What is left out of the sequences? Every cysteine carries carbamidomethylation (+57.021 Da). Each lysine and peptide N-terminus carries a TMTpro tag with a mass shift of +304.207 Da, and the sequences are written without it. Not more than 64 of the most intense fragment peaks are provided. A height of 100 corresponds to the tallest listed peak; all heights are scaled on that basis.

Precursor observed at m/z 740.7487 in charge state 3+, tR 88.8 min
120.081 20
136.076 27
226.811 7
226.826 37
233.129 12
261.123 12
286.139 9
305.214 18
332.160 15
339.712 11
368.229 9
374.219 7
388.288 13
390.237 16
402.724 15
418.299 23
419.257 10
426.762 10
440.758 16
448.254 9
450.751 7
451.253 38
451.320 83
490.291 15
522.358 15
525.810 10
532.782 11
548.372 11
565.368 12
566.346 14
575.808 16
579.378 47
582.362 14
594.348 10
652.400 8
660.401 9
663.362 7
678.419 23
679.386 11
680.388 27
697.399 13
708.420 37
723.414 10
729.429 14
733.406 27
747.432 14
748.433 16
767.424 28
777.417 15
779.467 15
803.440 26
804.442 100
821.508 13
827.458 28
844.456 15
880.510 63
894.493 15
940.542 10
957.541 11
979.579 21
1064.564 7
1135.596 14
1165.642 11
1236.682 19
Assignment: M[Oxidation]ILTDQQILDFMK (high, 99%)
Modified residues: oxidation on M1; Intensity explained: 19%; From protein: (DCTP deaminase), deoxycytidine triphosphate deaminase (dcd, Q6MKH9); Protein positions: 1-13; Protein's organism: Bdellovibrio bacteriovorus; Measured neutral mass: 2219.224 Da
Peak labels:
120.081 20 imm F
136.076 27 ?
226.811 7 ?
226.826 37 ?
233.129 12 ?
261.123 12 ?
286.139 9 ?
305.214 18 cleaved tag
332.160 15 ?
339.712 11 ?
368.229 9 ?
374.219 7 ?
388.288 13 ?
390.237 16 ?
402.724 15 ?
418.299 23 ?
419.257 10 ?
426.762 10 ?
440.758 16 ?
448.254 9 ?
450.751 7 ?
451.253 38 ?
451.320 83 y1
490.291 15 ?
522.358 15 ?
525.810 10 ?
532.782 11 ?
548.372 11 ?
565.368 12 ?
566.346 14 ?
575.808 16 ?
579.378 47 ?
582.362 14 y2
594.348 10 ?
652.400 8 ?
660.401 9 ?
663.362 7 ?
678.419 23 b3
679.386 11 ?
680.388 27 ?
697.399 13 ?
708.420 37 ?
723.414 10 ?
729.429 14 y3
733.406 27 ?
747.432 14 ?
748.433 16 ?
767.424 28 ?
777.417 15 ?
779.467 15 b4
803.440 26 ?
804.442 100 ?
821.508 13 ?
827.458 28 ?
844.456 15 y4
880.510 63 ?
894.493 15 b5
940.542 10 ?
957.541 11 y5
979.579 21 ?
1064.564 7 ?
1135.596 14 ?
1165.642 11 ?
1236.682 19 ?
Probably mixed in: IAEDAPYAFLFNDK (3+, m/z 741.40): y2 566.346, y3 680.388, b4 733.406, b5 804.442, y4 827.458, y5 940.542, b7 1064.564, b8 1135.596

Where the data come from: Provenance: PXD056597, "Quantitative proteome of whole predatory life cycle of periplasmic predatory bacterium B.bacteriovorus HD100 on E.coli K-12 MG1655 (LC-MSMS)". Organism: Bdellovibrio bacteriovorus HD100. Conditions of this sample: strain: HD100 and K-12 MG1655; material: cell pellet; genotype: wild type; medium: Ca/HEPES buffer. Enzymatic digestion was performed using trypsin. The data come from Orbitrap Fusion Lumos.